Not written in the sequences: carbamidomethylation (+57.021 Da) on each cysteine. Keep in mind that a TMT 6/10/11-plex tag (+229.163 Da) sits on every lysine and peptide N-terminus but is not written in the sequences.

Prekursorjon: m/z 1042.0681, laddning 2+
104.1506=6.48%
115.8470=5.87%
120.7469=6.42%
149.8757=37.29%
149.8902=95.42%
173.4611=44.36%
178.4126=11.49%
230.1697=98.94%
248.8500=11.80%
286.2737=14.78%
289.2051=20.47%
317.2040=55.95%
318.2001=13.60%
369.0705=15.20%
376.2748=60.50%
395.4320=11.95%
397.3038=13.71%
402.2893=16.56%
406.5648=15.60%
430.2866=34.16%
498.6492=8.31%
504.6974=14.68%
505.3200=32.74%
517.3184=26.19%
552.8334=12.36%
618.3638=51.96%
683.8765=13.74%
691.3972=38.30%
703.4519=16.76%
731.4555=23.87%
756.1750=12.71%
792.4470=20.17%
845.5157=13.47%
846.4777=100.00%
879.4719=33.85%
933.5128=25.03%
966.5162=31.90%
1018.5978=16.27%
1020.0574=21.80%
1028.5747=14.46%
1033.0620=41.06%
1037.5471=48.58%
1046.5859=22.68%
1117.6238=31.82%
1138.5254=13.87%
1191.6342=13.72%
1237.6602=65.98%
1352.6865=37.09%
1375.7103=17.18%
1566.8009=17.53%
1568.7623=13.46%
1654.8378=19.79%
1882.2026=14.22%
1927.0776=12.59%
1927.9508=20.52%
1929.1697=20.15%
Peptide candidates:
  SISTIDSLASSTWEK, 99%
Modified residues: only the fixed ones
Elemental formula: C86[13C]8H153N19[15N]2O31
Error: -1.6 ppm
Matched intensity: 64%
Neutral mass: 2082.122 Da
Order not fixed by the main ion series: none
Peak annotations:
tag ion	230.1697
a1	289.2051
b1	317.2040
y1	376.2748
a2	402.2893
b2	430.2866
y2	505.3200
b3	517.3184
b4	618.3638
y3	691.3972
a5	703.4519
b5	731.4555
y4	792.4470
b6	846.4777
y5	879.4719
b7	933.5128
y6	966.5162
a8	1018.5978
b8-H2O	1028.5747
parent-H2O²⁺	1033.0620
y7	1037.5471
b8	1046.5859
b9	1117.6238
y9	1237.6602
y10	1352.6865
y12	1566.8009

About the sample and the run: Sample organism: Arabidopsis thaliana. Conditions of this sample: material: seedling. Cleaved with trypsin. Spectra were acquired by HCD fragmentation; the instrument was Q Exactive.